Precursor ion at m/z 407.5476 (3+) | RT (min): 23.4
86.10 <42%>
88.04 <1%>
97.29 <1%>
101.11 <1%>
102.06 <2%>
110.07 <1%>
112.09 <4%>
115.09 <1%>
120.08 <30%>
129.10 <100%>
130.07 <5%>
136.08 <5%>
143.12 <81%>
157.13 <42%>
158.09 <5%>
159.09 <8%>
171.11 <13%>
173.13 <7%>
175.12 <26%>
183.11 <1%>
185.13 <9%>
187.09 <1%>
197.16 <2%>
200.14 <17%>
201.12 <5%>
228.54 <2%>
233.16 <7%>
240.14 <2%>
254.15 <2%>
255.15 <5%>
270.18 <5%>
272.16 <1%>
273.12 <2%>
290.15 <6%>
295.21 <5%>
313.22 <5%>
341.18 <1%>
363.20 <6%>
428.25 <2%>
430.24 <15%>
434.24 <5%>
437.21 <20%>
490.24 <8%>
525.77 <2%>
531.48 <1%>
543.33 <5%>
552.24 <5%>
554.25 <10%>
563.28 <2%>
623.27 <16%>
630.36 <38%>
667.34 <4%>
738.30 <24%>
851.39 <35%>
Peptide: AVAKLDADFDR 0.99
Calculated monoisotopic mass: 1219.6197 Da
Bond coverage: 9 of 10
Protein: Aminoacyl-histidine dipeptidase (CCNA_03127, A0A0H3CE08)
Observed mass: 1219.621 Da
What each peak is: immonium L/I = 86.10; immonium D = 88.04; immonium K = 101.11; immonium R-NH3 = 112.09; immonium F = 120.08; a2 = 143.12; y1-NH3 = 158.09; b2 = 171.11; y1 = 175.12; int AK = 200.14; b5-H2O^2+ = 233.16; y2-NH3 = 273.12; y2 = 290.15; int AKL = 313.22; int AKLD = 428.25; y3 = 437.21; y8^2+ = 490.24; y9^2+ = 525.77; y4 = 552.24; y5 = 623.27; y6 = 738.30; y7 = 851.39

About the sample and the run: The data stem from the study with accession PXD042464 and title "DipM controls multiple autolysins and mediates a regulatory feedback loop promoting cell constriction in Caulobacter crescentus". Taxonomy: Caulobacter vibrioides. The sample: strain: NA1000 derivative; material: cells; extract: anti-FLAG co-immunoprecipitation after formaldehyde crosslinking. Digestion of the proteins employed trypsin. For these measurements the instrument was Q Exactive Plus and fragmentation was done by HCD.